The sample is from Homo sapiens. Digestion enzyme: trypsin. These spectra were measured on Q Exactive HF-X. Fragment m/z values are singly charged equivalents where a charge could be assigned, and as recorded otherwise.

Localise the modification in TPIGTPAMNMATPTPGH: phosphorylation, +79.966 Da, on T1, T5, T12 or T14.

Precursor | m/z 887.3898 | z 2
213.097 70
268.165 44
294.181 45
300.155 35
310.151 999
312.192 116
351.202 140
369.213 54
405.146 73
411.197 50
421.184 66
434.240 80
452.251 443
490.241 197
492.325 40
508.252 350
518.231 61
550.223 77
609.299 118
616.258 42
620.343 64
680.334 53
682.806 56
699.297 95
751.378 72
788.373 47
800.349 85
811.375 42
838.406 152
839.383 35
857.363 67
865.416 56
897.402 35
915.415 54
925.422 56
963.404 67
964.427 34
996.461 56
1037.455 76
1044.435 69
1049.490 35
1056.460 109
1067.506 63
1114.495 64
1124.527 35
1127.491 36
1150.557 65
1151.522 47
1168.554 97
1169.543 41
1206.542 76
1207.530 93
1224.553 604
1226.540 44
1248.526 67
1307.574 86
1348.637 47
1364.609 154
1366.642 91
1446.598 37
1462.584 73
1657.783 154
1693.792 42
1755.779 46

TPIGT[Phospho]PAMNMATPTPGH, modified at T5. The ion evidence from b3 at 312.192, b4 at 369.213 and y14 at 1462.584 matches a modified T5 and not a modification on T1. Checked against y6 at 609.299, y10 at 1056.460 and y12 at 1224.553: T5 fits, no fit for T12. Agreement with y5 at 508.252, y6 at 609.299 and y12 at 1224.553 is found for T5 but not for T14.

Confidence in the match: 98%
Ions assigned:
mz,ion
310.151,y3
1224.553,y12
452.251,b5-H3PO4
508.252,y5
490.241,y5-H2O
1364.609,y14-H3PO4
838.406,p-H3PO4^2
351.202,b4-H2O
609.299,y6
312.192,b3
1056.460,y10
1168.554,b12-H3PO4
1207.530,y12-NH3
1366.642,b14-H3PO4
1307.574,y13-H3PO4
550.223,b5
1206.542,y12-H2O
1462.584,y14
751.378,b8-H3PO4
213.097,y2
1248.526,b12-H2O
963.404,b9
620.343,b7-H3PO4
1067.506,b11-H3PO4
925.422,y9
865.416,b9-H3PO4
682.806,y14-H3PO4^2
996.461,b10-H3PO4
369.213,b4
680.334,y7
411.197,y4
294.181,b3-H2O
268.165,int PIG
811.375,y8
616.258,int PAMNMA
1169.543,b12-H3PO4 isotope
1446.598,b14-H2O
1127.491,y11
300.155,int TPT